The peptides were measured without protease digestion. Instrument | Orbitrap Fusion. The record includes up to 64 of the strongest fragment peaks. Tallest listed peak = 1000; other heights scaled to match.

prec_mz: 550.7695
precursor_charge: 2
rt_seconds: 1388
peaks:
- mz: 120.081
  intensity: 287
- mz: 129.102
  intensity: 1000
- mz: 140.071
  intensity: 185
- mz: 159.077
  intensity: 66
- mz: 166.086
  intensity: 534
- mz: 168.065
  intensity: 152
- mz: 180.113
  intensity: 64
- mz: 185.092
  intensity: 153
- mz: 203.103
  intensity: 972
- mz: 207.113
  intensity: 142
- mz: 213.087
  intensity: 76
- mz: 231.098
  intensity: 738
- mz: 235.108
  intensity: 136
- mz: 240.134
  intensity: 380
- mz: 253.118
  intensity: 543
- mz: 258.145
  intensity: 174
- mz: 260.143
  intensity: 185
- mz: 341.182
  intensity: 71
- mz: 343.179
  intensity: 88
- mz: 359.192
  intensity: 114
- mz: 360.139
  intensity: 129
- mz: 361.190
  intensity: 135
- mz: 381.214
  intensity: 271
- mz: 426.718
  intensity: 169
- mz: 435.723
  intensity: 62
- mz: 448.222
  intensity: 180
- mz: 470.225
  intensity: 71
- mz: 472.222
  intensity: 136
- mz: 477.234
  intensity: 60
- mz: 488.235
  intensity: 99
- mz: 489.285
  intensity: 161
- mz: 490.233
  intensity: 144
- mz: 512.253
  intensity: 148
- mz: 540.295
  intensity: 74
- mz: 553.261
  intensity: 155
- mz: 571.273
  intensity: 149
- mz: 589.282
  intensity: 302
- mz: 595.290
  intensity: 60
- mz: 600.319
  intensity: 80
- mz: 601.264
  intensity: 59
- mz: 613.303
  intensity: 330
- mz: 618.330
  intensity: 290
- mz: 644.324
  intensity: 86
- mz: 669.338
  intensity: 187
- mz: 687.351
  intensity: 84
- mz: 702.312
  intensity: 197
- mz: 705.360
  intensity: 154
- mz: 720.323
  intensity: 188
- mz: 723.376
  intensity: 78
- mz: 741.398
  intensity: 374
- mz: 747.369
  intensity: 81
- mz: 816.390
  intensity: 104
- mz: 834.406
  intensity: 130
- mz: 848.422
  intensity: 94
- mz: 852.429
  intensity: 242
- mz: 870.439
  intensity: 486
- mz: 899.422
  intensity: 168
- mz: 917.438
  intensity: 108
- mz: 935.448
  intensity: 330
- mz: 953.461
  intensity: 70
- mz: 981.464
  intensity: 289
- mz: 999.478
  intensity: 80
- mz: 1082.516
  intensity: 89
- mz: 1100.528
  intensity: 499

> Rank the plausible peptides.
TEEKTMKSF
Reliability: 0.99

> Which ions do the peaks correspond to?
immonium F 120.081
y1 166.086
a2 203.103
b2-H2O 213.087
b2 231.098
y2-H2O 235.108
internal-EK-H2O 240.134
y2 253.118
internal-EK 258.145
internal-MK 260.143
internal-EKT-H2O 341.182
internal-KTM-H2O 343.179
internal-EKT 359.192
b3 360.139
internal-KTM 361.190
y3 381.214
y7-H2O++ 426.718
y7++ 435.723
internal-TMKS 448.222
b4-H2O 470.225
b4 488.235
internal-KTMK 489.285
internal-EKTM 490.233
y4 512.253
b5-H2O 571.273
b5 589.282
y5-H2O 595.290
y5 613.303
b6-H2O 702.312
b6 720.323
y6 741.398
b7 848.422
y7-H2O 852.429
y7 870.439
b8-H2O 917.438
b8 935.448
y8-H2O 981.464
y8 999.478
precursor 1100.528